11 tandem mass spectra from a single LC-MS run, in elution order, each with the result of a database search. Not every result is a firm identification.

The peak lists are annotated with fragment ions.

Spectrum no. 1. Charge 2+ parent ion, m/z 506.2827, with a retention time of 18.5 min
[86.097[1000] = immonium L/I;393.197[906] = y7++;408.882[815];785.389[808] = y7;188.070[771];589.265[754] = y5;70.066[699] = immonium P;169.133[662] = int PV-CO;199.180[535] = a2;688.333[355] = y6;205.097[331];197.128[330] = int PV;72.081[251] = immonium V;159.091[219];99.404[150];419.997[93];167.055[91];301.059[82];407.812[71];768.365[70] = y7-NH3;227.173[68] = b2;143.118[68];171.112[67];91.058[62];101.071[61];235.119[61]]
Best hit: LIPVNNEGR
P(correct): 0.70

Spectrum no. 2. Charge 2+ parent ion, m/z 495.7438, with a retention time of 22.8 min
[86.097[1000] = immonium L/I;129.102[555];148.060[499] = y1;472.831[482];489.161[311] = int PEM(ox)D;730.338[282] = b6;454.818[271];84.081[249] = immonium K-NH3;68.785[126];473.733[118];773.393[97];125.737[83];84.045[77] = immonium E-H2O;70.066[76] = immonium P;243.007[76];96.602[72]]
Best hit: KLPEM(ox)DIE
P(correct): 0.75

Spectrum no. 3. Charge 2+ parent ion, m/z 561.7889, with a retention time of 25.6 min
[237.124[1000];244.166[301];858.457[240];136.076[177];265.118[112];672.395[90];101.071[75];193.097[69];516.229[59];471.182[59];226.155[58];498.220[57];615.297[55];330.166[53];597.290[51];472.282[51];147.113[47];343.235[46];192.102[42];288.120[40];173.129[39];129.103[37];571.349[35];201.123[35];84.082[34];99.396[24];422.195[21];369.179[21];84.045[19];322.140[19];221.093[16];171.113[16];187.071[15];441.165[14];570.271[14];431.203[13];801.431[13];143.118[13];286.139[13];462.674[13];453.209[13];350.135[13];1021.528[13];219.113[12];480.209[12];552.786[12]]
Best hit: unidentified

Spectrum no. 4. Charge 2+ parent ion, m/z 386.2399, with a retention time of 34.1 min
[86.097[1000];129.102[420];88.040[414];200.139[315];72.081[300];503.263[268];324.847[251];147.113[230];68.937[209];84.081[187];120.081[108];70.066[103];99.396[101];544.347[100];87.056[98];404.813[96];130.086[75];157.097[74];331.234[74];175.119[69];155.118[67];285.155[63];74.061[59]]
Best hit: no confident match

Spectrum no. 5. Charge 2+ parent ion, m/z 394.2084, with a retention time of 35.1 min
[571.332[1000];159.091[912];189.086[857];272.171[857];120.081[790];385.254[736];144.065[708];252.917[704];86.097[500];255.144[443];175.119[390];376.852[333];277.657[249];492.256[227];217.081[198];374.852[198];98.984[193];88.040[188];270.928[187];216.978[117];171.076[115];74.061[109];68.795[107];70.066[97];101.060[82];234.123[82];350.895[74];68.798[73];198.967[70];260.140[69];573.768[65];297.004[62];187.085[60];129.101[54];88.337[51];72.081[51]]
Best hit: no peptide assigned

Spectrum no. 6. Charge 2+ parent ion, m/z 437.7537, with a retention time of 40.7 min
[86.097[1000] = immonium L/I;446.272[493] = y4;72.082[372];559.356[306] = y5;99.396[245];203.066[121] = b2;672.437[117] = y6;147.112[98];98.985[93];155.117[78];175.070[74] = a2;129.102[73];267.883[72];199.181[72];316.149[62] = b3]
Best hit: SDLLSAIR
P(correct): 0.75

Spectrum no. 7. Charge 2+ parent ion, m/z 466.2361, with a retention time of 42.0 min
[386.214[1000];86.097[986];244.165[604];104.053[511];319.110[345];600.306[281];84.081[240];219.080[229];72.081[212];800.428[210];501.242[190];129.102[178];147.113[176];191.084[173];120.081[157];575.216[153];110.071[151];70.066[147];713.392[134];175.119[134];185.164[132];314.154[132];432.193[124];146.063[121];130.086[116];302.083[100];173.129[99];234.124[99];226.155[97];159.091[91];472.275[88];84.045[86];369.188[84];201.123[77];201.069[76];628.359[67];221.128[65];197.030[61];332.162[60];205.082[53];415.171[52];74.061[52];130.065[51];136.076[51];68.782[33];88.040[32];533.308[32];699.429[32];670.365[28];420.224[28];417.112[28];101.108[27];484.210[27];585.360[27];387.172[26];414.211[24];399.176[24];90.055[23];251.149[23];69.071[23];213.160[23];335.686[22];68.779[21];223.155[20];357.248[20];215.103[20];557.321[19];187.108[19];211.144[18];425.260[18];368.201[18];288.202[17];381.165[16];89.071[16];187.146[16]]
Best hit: no confident match

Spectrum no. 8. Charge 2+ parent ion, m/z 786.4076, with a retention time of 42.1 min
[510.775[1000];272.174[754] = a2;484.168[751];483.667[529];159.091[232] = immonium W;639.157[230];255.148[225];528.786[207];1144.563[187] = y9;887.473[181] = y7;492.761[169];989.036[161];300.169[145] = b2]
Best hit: WLQEQEQILQEK
P(correct): 0.70

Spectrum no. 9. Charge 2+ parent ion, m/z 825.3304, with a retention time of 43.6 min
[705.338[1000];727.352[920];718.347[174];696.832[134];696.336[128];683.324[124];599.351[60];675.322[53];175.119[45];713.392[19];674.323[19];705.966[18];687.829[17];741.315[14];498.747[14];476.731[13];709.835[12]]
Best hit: no confident match

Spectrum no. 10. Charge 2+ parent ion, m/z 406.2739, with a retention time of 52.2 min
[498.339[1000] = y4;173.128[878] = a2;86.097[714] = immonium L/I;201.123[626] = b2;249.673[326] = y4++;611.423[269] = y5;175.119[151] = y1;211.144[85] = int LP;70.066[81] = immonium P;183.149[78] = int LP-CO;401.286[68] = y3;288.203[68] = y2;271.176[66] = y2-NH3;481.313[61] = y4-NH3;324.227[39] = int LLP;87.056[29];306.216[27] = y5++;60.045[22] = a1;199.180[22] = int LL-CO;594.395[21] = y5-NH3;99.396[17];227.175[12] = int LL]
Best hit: SLLPIIR
P(correct): 0.85
Theoretical neutral mass: 810.5327 Da | Matched intensity: 99% | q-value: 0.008

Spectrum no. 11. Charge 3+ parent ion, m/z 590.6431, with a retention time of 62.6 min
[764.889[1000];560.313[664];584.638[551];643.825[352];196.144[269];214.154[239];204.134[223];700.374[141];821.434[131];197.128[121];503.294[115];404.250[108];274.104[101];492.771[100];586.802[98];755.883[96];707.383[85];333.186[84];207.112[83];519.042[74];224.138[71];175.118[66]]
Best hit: not identified

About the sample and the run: Origin (species): Xenopus laevis. Proteins were subjected to digestion with trypsin. Tandem mass spectra were obtained on Q Exactive Plus.